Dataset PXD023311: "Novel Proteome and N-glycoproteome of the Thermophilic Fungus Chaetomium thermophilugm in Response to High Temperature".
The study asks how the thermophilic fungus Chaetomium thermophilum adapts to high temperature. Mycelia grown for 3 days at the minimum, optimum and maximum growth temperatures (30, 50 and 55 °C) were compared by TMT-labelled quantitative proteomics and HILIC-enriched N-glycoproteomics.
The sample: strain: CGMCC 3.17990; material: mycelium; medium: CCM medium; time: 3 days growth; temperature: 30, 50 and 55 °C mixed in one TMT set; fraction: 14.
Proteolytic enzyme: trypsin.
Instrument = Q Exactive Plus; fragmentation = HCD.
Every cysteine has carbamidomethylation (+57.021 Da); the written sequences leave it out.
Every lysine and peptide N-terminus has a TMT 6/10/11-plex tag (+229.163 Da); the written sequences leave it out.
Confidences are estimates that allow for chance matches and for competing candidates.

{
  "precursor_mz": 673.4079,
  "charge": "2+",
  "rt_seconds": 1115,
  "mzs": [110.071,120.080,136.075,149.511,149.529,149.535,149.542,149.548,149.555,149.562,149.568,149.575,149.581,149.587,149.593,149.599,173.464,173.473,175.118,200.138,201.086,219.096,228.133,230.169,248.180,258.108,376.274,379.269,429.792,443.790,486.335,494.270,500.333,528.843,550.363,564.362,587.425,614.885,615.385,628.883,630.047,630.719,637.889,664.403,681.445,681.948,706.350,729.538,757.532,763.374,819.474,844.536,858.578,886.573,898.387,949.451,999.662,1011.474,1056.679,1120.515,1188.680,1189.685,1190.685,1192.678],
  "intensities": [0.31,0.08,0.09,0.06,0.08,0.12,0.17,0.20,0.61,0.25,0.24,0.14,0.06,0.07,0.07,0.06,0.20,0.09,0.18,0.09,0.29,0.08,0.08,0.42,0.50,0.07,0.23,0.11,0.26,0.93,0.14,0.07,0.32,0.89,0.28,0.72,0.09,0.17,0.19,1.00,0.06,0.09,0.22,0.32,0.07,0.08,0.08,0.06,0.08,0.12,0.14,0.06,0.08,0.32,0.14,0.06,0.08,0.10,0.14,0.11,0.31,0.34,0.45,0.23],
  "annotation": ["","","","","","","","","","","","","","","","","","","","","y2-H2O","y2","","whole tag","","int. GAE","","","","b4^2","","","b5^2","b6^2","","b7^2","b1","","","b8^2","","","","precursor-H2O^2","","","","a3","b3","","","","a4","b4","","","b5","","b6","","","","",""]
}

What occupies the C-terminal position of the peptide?
Residue: alanine (A).

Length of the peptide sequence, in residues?
The peptide is 9 residues long.

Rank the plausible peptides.
KGLEIGAEA (99%)

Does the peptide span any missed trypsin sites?
Missed after K1; count 1.

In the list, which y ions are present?
y2.

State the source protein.
Protein farnesyltransferase/geranylgeranyltransferase type-1 subunit alpha (CTHT_0065490, G0SG91, Chaetomium thermophilum), residues 322 to 330.

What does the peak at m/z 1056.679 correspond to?
The ion b6 gives the peak at m/z 1056.679; it corresponds to the first 6 residues (KGLEIG), charge 1+.